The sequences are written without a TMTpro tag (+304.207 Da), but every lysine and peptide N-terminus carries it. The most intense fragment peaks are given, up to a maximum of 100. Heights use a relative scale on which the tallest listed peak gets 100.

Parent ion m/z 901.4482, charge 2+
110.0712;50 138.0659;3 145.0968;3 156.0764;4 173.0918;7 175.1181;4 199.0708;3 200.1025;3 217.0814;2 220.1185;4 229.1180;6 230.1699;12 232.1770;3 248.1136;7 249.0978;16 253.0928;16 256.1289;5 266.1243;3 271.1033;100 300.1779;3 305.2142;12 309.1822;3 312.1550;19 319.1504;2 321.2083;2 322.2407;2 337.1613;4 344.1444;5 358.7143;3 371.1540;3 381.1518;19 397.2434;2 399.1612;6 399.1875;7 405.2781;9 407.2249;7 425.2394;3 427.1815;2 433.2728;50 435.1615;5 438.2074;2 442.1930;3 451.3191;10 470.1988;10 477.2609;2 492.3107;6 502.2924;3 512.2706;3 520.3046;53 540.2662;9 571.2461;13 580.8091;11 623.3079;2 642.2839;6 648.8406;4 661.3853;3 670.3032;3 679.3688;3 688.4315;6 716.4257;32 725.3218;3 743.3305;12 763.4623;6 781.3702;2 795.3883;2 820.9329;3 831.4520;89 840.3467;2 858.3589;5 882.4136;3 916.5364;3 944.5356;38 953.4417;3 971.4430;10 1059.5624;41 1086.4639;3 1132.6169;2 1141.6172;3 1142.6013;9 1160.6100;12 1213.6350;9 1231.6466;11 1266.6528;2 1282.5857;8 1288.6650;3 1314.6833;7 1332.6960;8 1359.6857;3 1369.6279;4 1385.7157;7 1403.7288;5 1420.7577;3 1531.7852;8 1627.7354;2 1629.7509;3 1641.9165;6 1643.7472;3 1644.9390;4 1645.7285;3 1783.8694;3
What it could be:
1) QSPVDIDTATAQHD: 99%
Modified residues: only the fixed ones | Formula: C69[13C]7H121N19[15N]2O29 | Calculated monoisotopic mass: 1800.8815 Da | Mass error: +0.2 ppm | Explained intensity: 80% | Precursor neutral mass: 1800.882 Da | Specificity: one end was not made by the enzyme | Order not fixed by the main ion series: P3-V4, H13-D14
Marked peaks: 271.1033 is y2, 831.4520 is b5, 520.3046 is b2, 433.2728 is b1, 110.0712 is Imm-H, 1059.5624 is b7, 944.5356 is b6, 716.4257 is b4, 381.1518 is y3-H2O, 312.1550 is int(PVD), 253.0928 is y2-H2O, 571.2461 is y5, 305.2142 is whole tag, 743.3305 is y7, 1160.6100 is b8, 1231.6466 is b9, 971.4430 is y9, 470.1988 is y4, 1213.6350 is b9-H2O, 405.2781 is a1, 1142.6013 is b8-H2O, 540.2662 is int(PVDID), 1332.6960 is b10, 1531.7852 is b12, 1282.5857 is y12, 399.1875 is int(SPVD), 1314.6833 is b10-H2O, 1385.7157 is b11-H2O, 173.0918 is int(TA), 688.4315 is a4, 642.2839 is y6, 492.3107 is a2, 399.1612 is y3, 229.1180 is int(DI), 344.1444 is int(DID), 1403.7288 is b11, 858.3589 is y8, 1369.6279 is y13, 337.1613 is int(AQH), 266.1243 is int(QH), 425.2394 is int(PVDI), 725.3218 is y7-H2O, 502.2924 is b2-H2O, 1086.4639 is y10, 199.0708 is int(DT-H2O), 916.5364 is a6, 145.0968 is int(TA-CO), 200.1025 is int(AQ), 438.2074 is int(TAQH), 217.0814 is int(DT), 840.3467 is y8-H2O, 1132.6169 is a8

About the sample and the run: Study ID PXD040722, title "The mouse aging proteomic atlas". Taxonomy: Mus musculus. Recorded for this sample: strain: C57BL/6J; genotype: wild type; mixed in run: ages 6, 15, 24 and 30 months. Digestion of the proteins employed trypsin. What were the spectra measured on? Orbitrap Fusion Lumos.